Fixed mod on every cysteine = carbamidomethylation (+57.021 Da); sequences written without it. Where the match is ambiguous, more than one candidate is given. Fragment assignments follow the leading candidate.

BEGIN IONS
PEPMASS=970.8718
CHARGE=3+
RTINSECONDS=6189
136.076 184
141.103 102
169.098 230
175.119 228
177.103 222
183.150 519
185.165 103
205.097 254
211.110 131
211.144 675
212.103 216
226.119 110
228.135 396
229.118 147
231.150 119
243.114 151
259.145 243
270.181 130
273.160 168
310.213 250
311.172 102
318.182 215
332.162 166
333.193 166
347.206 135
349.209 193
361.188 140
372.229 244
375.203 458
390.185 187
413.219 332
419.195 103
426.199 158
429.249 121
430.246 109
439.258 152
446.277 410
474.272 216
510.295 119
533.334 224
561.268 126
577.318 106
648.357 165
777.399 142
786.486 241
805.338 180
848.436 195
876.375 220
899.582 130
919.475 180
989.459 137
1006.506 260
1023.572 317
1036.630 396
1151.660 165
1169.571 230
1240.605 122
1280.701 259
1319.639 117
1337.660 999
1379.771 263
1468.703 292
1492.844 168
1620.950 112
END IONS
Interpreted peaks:
228.135,b2
1036.630,y9
1023.572,y18 2+
1379.771,y12
1280.701,y11
310.213,internal PLV
786.486,y7
175.119,y1
1492.844,y13
1151.660,y10
426.199,internal EAQP
439.258,internal PLVE
211.110,b2-NH3
510.295,internal PLVEA
1620.950,y14
311.172,internal PNV
Leading candidate: VQPLVEAQPNVDKLVEDHLAVQSLIR
Assignment confidence: 0.90
Modified residues: none | Elemental formula: C129H216N36O40 | Error: -1.3 ppm | Matched intensity: 25% | Protein match: 2-oxoglutarate dehydrogenase complex component E1 (OGDH, A0ABI7XWC9) | Protein positions: 287-312 | Precursor neutral mass: 2909.594 Da | Stretches of unproven order: V1-Q2, P3-Q8, P9-D12, H18-L19, A20-I25
Probable second peptide in the scan: GFLGVMPAYSAAEDALTTK/2 at m/z 971.49, with b2 205.097, b3 318.182, y3 349.209, b4 375.203, b5 474.272, y5 533.334, y6 648.357, y7 777.399, y8 848.436, y9 919.475, y10 1006.506, y11 1169.571, y12 1240.605, y13 1337.660, y14 1468.703

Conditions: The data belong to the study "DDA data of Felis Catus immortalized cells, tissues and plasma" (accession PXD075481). Organism(s): Felis catus. Sample conditions: material: brain tissue; health: healthy. Protease: trypsin. The measurements used Q Exactive HF as the mass spectrometer and HCD for fragmentation.